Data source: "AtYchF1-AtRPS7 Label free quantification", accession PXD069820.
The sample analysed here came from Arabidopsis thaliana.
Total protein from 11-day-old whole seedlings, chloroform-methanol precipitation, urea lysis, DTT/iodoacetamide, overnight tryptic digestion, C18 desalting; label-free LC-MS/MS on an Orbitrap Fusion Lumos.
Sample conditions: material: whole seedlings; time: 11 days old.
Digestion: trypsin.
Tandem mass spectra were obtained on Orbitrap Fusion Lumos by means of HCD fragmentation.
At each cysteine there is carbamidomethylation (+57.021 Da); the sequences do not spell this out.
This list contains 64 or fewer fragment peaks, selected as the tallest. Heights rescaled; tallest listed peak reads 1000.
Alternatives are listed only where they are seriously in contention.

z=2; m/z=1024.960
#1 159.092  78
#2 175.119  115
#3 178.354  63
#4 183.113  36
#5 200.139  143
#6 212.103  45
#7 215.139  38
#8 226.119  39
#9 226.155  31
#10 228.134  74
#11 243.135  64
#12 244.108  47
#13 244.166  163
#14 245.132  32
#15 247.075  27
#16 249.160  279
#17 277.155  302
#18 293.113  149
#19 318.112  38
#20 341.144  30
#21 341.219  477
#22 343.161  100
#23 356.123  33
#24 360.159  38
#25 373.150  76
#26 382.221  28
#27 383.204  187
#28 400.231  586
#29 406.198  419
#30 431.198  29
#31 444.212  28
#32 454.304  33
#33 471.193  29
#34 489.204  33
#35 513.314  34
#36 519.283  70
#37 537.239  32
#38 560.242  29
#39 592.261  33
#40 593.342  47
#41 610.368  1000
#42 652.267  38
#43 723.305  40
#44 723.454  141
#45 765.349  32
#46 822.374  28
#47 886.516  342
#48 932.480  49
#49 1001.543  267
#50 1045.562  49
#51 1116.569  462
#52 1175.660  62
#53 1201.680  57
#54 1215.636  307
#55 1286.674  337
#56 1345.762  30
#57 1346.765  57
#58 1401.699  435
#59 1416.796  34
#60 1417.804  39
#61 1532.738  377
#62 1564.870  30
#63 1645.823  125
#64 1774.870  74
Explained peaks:
- y2 +PK, 244.166
- y3 +P, 341.219
- y4 +L, 454.304
- b2 +WG, 244.108
- b3 +E, 373.150
- y2-H2O, 226.155
- immonium W, 159.092
Candidate sequences:
- WGEMDEDEDLDFLLPPK	90%
Modifications: none
Chemical formula: C92H133N19O32S
Explained intensity: 11%
Protein: Eukaryotic translation initiation factor 3 subunit G (EIF3G1, F4J6A1)
Organism: Arabidopsis thaliana